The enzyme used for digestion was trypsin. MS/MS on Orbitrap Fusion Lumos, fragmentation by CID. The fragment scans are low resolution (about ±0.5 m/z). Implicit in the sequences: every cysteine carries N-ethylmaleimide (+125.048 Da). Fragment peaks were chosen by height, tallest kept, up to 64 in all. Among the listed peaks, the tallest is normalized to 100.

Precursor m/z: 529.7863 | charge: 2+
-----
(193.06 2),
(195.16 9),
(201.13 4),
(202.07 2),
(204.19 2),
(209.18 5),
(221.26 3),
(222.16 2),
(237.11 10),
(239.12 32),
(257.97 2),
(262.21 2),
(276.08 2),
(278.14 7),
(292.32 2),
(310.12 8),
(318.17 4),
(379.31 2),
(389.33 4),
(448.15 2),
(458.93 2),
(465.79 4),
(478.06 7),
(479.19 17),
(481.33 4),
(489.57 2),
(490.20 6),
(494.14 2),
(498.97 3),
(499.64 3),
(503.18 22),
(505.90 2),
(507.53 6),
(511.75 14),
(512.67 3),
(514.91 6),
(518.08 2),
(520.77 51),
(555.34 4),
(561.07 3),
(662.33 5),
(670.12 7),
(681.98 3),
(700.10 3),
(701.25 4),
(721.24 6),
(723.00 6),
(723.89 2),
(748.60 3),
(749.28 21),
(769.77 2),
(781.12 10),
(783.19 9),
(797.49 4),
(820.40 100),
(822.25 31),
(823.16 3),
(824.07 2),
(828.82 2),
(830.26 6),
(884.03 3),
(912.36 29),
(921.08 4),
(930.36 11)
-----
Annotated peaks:
- y2 +MK, 278.14
- y4 +AV, 448.15
- y6 +TI, 662.33
- y7 +S, 749.28
- y8 +A, 820.40
- y9^2 +H, 479.19
- b2 +TH, 239.12
- b3 +A, 310.12
- b9, 912.36
- p-H2O^2, 520.77
What it could be:
  THASTIAVMK [very strong, 99%]
Elemental formula: C45H79N13O14S; Theoretical neutral mass: 1057.5590 Da; Bonds covered: 7 of 9; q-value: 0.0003; Order not fixed by the main ion series: T5-I6, A7-V8